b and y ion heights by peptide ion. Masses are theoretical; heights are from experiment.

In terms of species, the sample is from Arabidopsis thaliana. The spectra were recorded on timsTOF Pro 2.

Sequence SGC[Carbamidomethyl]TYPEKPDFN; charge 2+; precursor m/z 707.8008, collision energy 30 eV
406.139: 4041 b4
492.209: 3511 y4
569.202: 4370 b5
620.304: 4238 y5
749.346: 4436 y6
846.399: 10000 y7
1009.463: 5298 y8
1110.510: 1655 y9
1135.472: 3376 b10

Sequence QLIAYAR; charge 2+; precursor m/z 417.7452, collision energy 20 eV
242.150: 5933 b2
246.156: 3489 y2
355.234: 6626 b3
409.219: 5581 y3
480.257: 7441 y4
593.341: 10000 y5
706.425: 4302 y6

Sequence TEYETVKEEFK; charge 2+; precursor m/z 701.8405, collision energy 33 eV
394.161: 7256 b3
523.203: 7256 b4
680.361: 4070 y5
779.430: 10000 y6
880.477: 6724 y7
1009.520: 7256 y8
1109.500: 4248 b9

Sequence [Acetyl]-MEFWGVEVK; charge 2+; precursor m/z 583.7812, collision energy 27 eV
303.101: 7227 b2
375.224: 7031 y3
450.169: 7095 b3
531.314: 9033 y5
693.270: 2388 b5
717.393: 10000 y6
792.339: 6191 b6
864.461: 4258 y7
993.504: 5938 y8

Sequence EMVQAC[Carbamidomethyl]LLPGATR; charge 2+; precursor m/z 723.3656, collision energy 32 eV
488.217: 3176 b4
501.278: 4707 y5
559.254: 5181 b5
614.362: 6714 y6
719.285: 2517 b6
727.446: 3870 y7
832.369: 2810 b7
887.477: 2043 y8
945.453: 2117 b8
958.514: 10000 y9
1086.572: 1022 y10

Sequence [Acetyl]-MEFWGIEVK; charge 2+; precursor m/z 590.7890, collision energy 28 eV
246.181: 5728 y2
303.101: 10000 b2
375.224: 3621 y3
450.169: 3784 b3
488.308: 6377 y4
545.329: 9458 y5
636.249: 1351 b4
693.270: 4812 b5
731.409: 5947 y6
878.477: 5190 y7
1007.520: 5083 y8

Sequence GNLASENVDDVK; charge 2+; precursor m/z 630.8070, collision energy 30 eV
285.156: 7085 b3
356.193: 5278 b4
443.225: 7012 b5
476.235: 7290 y4
689.346: 4792 y6
818.389: 6040 y7
905.421: 10000 y8
976.458: 7222 y9
1089.542: 4861 y10

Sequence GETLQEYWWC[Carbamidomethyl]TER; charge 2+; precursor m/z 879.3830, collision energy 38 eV
288.119: 10000 b3
401.203: 8794 b4
405.209: 7236 y3
529.262: 5459 b5
565.240: 7661 y4
658.304: 1489 b6
751.319: 7729 y5
821.368: 6240 b7
937.398: 4822 y6
1007.447: 8511 b8
1100.462: 7163 y7
1229.504: 4185 y8
1357.563: 6313 y9

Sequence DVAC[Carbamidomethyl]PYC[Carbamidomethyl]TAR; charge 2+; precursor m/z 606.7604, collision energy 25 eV
215.103: 10000 b2
286.140: 4736 b3
347.204: 4526 y3
446.170: 4790 b4
507.234: 9209 y4
670.298: 2632 y5
706.286: 4685 b6
767.350: 4316 y6
927.381: 3948 y7
998.418: 3843 y8